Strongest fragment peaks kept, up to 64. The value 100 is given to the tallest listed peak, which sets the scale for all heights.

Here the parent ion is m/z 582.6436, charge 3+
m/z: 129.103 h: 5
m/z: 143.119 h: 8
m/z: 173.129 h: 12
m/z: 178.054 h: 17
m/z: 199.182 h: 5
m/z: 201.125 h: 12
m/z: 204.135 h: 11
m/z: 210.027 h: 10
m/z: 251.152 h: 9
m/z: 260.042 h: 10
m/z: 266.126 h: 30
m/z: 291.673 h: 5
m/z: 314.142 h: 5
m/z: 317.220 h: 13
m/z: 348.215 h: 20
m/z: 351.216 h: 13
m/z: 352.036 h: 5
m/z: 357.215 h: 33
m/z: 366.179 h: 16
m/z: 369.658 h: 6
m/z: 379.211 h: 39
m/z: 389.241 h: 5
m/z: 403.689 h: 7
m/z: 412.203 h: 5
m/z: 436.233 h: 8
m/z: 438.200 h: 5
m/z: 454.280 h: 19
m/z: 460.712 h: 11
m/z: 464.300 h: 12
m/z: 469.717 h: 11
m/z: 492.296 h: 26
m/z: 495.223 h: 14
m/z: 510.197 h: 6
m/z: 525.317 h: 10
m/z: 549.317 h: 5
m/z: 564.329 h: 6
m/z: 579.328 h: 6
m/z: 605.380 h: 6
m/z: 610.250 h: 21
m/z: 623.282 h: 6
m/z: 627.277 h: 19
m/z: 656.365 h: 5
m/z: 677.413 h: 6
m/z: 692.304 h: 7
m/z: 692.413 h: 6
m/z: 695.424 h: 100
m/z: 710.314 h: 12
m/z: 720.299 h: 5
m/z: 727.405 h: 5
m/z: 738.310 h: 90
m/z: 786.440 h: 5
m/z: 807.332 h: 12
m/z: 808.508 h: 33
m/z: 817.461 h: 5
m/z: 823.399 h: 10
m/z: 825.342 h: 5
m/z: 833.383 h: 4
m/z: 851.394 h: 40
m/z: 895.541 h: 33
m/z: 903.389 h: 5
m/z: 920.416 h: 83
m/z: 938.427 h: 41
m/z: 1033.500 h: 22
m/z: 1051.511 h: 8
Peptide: DLHEDQLSILGAHIGK (0.99)
Formula: C76H124N22O25
Share of listed intensity explained: 71%
Cleavages seen: 12 of 15
Protein match: Small ribosomal subunit protein uS13 (rpsM, Q1Q172)
Position in protein: 47-62
Protein's organism: Kuenenia stuttgartiensis
Precursor neutral mass: 1744.909 Da
Explained peaks:
m/z: 129.103 h: 5 ion: y1-H2O
m/z: 143.119 h: 8 ion: unassigned
m/z: 173.129 h: 12 ion: unassigned
m/z: 178.054 h: 17 ion: unassigned
m/z: 199.182 h: 5 ion: unassigned
m/z: 201.125 h: 12 ion: a2
m/z: 204.135 h: 11 ion: y2
m/z: 210.027 h: 10 ion: unassigned
m/z: 251.152 h: 9 ion: internal LH
m/z: 260.042 h: 10 ion: unassigned
m/z: 266.126 h: 30 ion: internal GAH
m/z: 291.673 h: 5 ion: y6++
m/z: 314.142 h: 5 ion: unassigned
m/z: 317.220 h: 13 ion: y3
m/z: 348.215 h: 20 ion: y7++
m/z: 351.216 h: 13 ion: unassigned
m/z: 352.036 h: 5 ion: unassigned
m/z: 357.215 h: 33 ion: unassigned
m/z: 366.179 h: 16 ion: b3
m/z: 369.658 h: 6 ion: b6++
m/z: 379.211 h: 39 ion: internal LGAH
m/z: 389.241 h: 5 ion: unassigned
m/z: 403.689 h: 7 ion: unassigned
m/z: 412.203 h: 5 ion: unassigned
m/z: 436.233 h: 8 ion: unassigned
m/z: 438.200 h: 5 ion: unassigned
m/z: 454.280 h: 19 ion: y4
m/z: 460.712 h: 11 ion: b8-H2O++
m/z: 464.300 h: 12 ion: unassigned
m/z: 469.717 h: 11 ion: b8++
m/z: 492.296 h: 26 ion: unassigned
m/z: 495.223 h: 14 ion: b4
m/z: 510.197 h: 6 ion: internal HEDQ
m/z: 525.317 h: 10 ion: y5
m/z: 549.317 h: 5 ion: unassigned
m/z: 564.329 h: 6 ion: unassigned
m/z: 579.328 h: 6 ion: unassigned
m/z: 605.380 h: 6 ion: unassigned
m/z: 610.250 h: 21 ion: b5
m/z: 623.282 h: 6 ion: unassigned
m/z: 627.277 h: 19 ion: unassigned
m/z: 656.365 h: 5 ion: unassigned
m/z: 677.413 h: 6 ion: unassigned
m/z: 692.304 h: 7 ion: unassigned
m/z: 692.413 h: 6 ion: unassigned
m/z: 695.424 h: 100 ion: y7
m/z: 710.314 h: 12 ion: a6
m/z: 720.299 h: 5 ion: b6-H2O
m/z: 727.405 h: 5 ion: unassigned
m/z: 738.310 h: 90 ion: b6
m/z: 786.440 h: 5 ion: unassigned
m/z: 807.332 h: 12 ion: unassigned
m/z: 808.508 h: 33 ion: y8
m/z: 817.461 h: 5 ion: unassigned
m/z: 823.399 h: 10 ion: a7
m/z: 825.342 h: 5 ion: unassigned
m/z: 833.383 h: 4 ion: b7-H2O
m/z: 851.394 h: 40 ion: b7
m/z: 895.541 h: 33 ion: y9
m/z: 903.389 h: 5 ion: unassigned
m/z: 920.416 h: 83 ion: b8-H2O
m/z: 938.427 h: 41 ion: b8
m/z: 1033.500 h: 22 ion: b9-H2O
m/z: 1051.511 h: 8 ion: b9

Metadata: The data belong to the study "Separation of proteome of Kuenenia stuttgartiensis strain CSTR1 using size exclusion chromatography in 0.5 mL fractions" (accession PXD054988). The sample is from Candidatus Kuenenia stuttgartensis. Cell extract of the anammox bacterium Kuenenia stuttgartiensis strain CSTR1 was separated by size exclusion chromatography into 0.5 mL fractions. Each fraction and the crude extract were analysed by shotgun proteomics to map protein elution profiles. The sample: run type: fraction series; strain: CSTR1; material: cell extract; extract: size exclusion fraction F4 (0.5 mL); fraction: F4. enzyme=trypsin. Run on Orbitrap Fusion, fragmented with HCD.